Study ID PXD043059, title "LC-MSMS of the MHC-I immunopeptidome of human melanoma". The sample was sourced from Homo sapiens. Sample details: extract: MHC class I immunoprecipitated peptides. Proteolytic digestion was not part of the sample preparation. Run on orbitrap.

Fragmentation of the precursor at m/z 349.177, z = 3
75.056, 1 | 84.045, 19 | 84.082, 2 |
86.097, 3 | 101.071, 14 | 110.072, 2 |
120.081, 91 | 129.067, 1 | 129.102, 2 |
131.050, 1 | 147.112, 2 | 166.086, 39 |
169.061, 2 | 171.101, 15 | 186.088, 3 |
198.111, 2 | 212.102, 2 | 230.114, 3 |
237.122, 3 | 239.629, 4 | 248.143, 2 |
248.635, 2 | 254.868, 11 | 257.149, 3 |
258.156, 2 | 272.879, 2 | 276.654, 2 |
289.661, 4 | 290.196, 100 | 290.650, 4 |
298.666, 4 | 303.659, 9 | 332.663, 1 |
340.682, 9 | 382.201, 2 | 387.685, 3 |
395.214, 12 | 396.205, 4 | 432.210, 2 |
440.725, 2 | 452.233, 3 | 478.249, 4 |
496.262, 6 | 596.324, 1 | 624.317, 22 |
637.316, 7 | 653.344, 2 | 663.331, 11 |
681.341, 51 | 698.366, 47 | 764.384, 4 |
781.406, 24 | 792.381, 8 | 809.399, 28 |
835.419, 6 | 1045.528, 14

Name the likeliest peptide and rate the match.
RTHTQGQAF
How sure: very high, 99%

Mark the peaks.
- 166.09: y1 +F
- 237.12: y2 +A
- 258.16: b2 +RT
- 395.21: b3 +H
- 198.11: b3^2
- 496.26: b4 +T
- 248.64: b4^2
- 624.32: b5 +Q
- 681.34: b6 +G
- 809.40: b7 +Q
- 440.73: b8^2 +A
- 478.25: b4-H2O
- 239.63: b4-H2O^2
- 303.66: b5-H2O^2
- 663.33: b6-H2O
- 332.66: b6-NH3^2
- 792.38: b7-NH3
- 396.21: b7-H2O^2
- 432.21: b8-NH3^2
- 596.32: a5
- 653.34: a6
- 781.41: a7
- 186.09: int QG
- 212.10: int TQ-H2O
- 230.11: int TQ
- 84.05: immonium Q-NH3
- 101.07: immonium Q
- 110.07: immonium H
- 120.08: immonium F

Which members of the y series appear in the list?
y1 and y2.

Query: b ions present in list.
b2, b3, b4, b5, b6, b7 and b8.